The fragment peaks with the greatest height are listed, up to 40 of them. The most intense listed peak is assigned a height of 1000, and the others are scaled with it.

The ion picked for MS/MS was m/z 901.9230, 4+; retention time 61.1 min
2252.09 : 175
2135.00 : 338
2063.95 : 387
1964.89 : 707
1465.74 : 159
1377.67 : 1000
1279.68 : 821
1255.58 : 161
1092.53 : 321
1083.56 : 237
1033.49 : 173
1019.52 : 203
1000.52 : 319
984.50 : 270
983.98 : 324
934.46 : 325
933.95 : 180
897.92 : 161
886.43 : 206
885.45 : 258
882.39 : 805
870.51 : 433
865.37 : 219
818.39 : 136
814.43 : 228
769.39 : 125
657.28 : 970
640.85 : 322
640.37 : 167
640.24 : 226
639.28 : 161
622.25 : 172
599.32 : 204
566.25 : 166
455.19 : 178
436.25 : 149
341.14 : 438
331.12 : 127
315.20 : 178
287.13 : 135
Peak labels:
- y3+ +APK, 315.20
- y9+, 1000.52
- y12+ +PVT(ph), 1377.67
- y18+, 1964.89
- y19+ +V, 2063.95
- y20+ +A, 2135.00
- b6+, 657.28
- b9+ +PGA, 882.39
- b11+ +PL, 1092.53
- b12+ +Y, 1255.58
- y10-H3PO4+, 1083.56
- y12-H3PO4+, 1279.68
- y14-H3PO4+, 1465.74
- y18-H3PO4++, 933.95
- y22-H3PO4+, 2252.09
- b6-H2O+, 639.28
- b9-NH3+, 865.37
- int(SQA), 287.13
- int(SQD), 331.12
- int(PNE), 341.14
- int(PGAPL), 436.25
- int(NPNE), 455.19
- int(PNEPGA), 566.25
- int(PGAPLY), 599.32
Sequence: TTNPNEPGAPLYSQAVSQDAGEPVT(ph)ADEIEKAPK 85%
PTMs: phosphorylation on T25 | Calculated mass: 3603.6618 Da | Precursor error: +0.3 ppm | Bond coverage: 10 of 33 | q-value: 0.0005 | Source protein: Uncharacterized protein (SMACR_01450, A0A8S8ZVA0) | Position in protein: 2-35 | Species: Sordaria macrospora | Order not shown by the fragments: T1-E6, P7-A9, P10-L11, S13-Q14, S17-E22, P23-T25, A26-K31, A32-K34

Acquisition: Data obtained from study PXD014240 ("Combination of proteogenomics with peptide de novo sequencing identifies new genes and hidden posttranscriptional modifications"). Taxon: Sordaria macrospora. Experimental condition: strain: R19027 (wild type); genotype: wild type; genome: PRJNA391581; material: mycelium; time: 7 days; medium: BMM liquid medium; method: trypsin digestion, pH 8. Protein digestion was performed with trypsin.